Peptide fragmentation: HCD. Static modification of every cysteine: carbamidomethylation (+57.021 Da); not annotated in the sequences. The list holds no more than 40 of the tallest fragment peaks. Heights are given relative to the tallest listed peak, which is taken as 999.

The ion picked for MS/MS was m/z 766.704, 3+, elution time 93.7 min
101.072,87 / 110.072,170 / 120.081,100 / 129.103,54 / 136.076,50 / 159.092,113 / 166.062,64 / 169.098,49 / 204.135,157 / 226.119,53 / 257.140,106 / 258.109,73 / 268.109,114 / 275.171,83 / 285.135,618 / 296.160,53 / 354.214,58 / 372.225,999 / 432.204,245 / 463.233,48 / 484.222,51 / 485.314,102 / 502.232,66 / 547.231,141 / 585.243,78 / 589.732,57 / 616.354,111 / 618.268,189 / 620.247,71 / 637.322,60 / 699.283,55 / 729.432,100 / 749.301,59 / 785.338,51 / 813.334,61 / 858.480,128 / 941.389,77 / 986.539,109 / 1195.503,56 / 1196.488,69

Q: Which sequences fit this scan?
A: FHDNANGGQNGTVQEIMIPAGK
Match probability: 99%

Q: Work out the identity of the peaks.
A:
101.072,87 immonium Q / 110.072,170 immonium H / 120.081,100 immonium F / 129.103,54 y1-H2O / 136.076,50 ? / 159.092,113 ? / 166.062,64 ? / 169.098,49 internal PA / 204.135,157 y2 / 226.119,53 internal PAG / 257.140,106 a2 / 258.109,73 internal QE / 268.109,114 ? / 275.171,83 y3 / 285.135,618 b2 / 296.160,53 ? / 354.214,58 y4-H2O / 372.225,999 y4 / 432.204,245 ? / 463.233,48 ? / 484.222,51 ? / 485.314,102 y5 / 502.232,66 internal QEIM / 547.231,141 ? / 585.243,78 b5 / 589.732,57 ? / 616.354,111 y6 / 618.268,189 ? / 620.247,71 ? / 637.322,60 ? / 699.283,55 b6 / 729.432,100 y7 / 749.301,59 ? / 785.338,51 b15++ / 813.334,61 b8 / 858.480,128 y8 / 941.389,77 b9 / 986.539,109 y9 / 1195.503,56 b12-H2O / 1196.488,69 b12-NH3

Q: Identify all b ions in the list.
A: b2, b5, b6, b8, b9 and b15.

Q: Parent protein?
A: Far upstream element-binding protein 2 (KHSRP, Q92945), residues 223 to 244.

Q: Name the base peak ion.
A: m/z: 372.225 | Ion: y4 | Description: the last 4 residues (PAGK), charge 1+

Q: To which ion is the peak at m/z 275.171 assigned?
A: It is y3 at m/z 275.171: the last 3 residues (AGK), charge 1+.